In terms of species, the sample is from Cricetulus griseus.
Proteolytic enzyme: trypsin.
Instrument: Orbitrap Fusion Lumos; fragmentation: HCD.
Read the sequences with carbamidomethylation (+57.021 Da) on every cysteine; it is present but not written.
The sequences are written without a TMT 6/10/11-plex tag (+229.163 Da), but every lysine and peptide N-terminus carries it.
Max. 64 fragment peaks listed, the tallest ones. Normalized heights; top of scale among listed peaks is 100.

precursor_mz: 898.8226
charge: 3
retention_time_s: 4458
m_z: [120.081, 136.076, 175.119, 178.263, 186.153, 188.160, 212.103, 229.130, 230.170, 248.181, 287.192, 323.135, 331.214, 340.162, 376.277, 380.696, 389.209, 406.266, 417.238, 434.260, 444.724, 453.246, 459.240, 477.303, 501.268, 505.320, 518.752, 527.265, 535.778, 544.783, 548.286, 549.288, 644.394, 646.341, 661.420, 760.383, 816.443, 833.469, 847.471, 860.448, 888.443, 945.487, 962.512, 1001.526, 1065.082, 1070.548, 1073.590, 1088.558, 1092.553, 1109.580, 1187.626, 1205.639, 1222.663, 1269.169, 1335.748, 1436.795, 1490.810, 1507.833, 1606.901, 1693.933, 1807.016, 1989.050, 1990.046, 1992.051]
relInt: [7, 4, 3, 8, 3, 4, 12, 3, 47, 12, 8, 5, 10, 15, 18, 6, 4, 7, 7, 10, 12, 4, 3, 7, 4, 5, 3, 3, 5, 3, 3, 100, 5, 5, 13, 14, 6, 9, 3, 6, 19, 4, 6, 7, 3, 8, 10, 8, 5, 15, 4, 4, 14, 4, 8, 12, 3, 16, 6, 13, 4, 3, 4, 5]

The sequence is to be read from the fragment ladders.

For the precursor at m/z 898.8226 in charge state 3+, the neutral mass is 2693.446 Da.

The y ladder begins at 19.018 (water plus a proton) and is read from the C-terminus:
y1 376.277: +357.259 = K(+229.16)
y2 505.320: +129.043 = E
y3 661.420: +156.100 = R
y5 833.469: +172.049 = a gap (could be D + G, in either order)
y6 962.512: +129.043 = E
y7 1109.580: +147.068 = F
y8 1222.663: +113.083 = L/I
y9 1335.748: +113.085 = L/I
y10 1436.795: +101.047 = T
y11 1507.833: +71.038 = A
y12 1606.901: +99.068 = V
y13 1693.933: +87.032 = S
y14 1807.016: +113.083 = L/I
MH+ exceeds the last y ion by 887.44, corresponding to a gap of unknown composition

The b ions, taken from the N-terminus, build up from a proton (1.007):
b1 287.192: +286.185 = G with the terminal +229.16
b2 434.260: +147.068 = F
b3 549.288: +115.028 = D
b4 646.341: +97.053 = P
b5 760.383: +114.042 = N
b6 888.443: +128.060 = Q
b7 1001.526: +113.083 = L/I
b8 1088.558: +87.032 = S
b9 1187.626: +99.068 = V

Reading, N- to C-terminus: GFDPNQLSVATLLFE[gap 172.049]REK (unresolved stretches are given as masses). Mass does not tell L from I, so L stands for either.

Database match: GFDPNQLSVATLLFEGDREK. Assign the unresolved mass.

The gap of 172.049 is GD, calculated 172.048.
Total: 2693.443 Da calculated, 2693.446 Da from the precursor.

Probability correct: 99%
Matched peaks:
376.277 y1
505.320 y2
661.420 y3
331.214 y3++
833.469 y5
417.238 y5++
962.512 y6
1109.580 y7
1222.663 y8
1335.748 y9
1436.795 y10
1507.833 y11
1606.901 y12
1693.933 y13
847.471 y13++
1807.016 y14
1073.590 y17++
287.192 b1
434.260 b2
549.288 b3
646.341 b4
760.383 b5
888.443 b6
1001.526 b7
1088.558 b8
1187.626 b9
644.394 y3-NH3
816.443 y5-NH3
945.487 y6-NH3
1092.553 y7-NH3
1205.639 y8-NH3
1490.810 y11-NH3
1065.082 y17-NH3++
1070.548 b8-H2O
406.266 a2
860.448 a6
212.103 internal PN
340.162 internal PNQ
453.246 internal PNQL
120.081 imm. F
230.170 cleaved tag